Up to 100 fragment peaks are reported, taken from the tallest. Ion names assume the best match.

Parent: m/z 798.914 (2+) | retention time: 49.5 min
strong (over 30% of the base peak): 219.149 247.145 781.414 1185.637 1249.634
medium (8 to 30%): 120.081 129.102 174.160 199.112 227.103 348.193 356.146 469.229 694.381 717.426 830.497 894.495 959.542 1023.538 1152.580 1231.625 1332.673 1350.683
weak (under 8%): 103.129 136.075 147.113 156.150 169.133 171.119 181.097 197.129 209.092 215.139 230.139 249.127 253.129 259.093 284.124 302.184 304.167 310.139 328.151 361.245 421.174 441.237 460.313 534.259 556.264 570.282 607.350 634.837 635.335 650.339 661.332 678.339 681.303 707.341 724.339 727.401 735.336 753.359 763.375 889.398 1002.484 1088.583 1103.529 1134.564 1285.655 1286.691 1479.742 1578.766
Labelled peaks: 120.08: imm. F; 129.10: y1-18; 147.11: y1; 197.13: internal LT-18; 209.09: internal PE-18; 215.14: internal LT; 219.15: a2; 227.10: internal PE; 247.15: b2; 259.09: internal EE; 310.14: internal TPE-18; 328.15: internal TPE; 348.19: b3; 356.15: internal PEE; 361.25: y3; 421.17: internal SSM[Oxidation]V; 460.31: y4; 469.23: internal PEEI; 556.26: internal PEEIS; 607.35: y5; 694.38: y6; 781.41: y7; 830.50: y8-64; 894.50: y8; 959.54: y9-64; 1023.54: y9; 1088.58: y10-64; 1134.56: y10-18; 1152.58: y10; 1185.64: y11-64; 1231.63: y11-18; 1249.63: y11; 1286.69: y12-64; 1332.67: y12-18; 1350.68: y12; 1479.74: y13-18
Putative peptide: VFTPEEISSM[Oxidation]VLTK
Confidence: secure, 98%
Alternative assignments: nothing close
Modified residues: oxidation on M10 | Formula: C71H117N15O24S | Intensity explained: 79% | Cleavages seen: 11 of 13 | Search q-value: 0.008

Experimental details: Protease used: trypsin.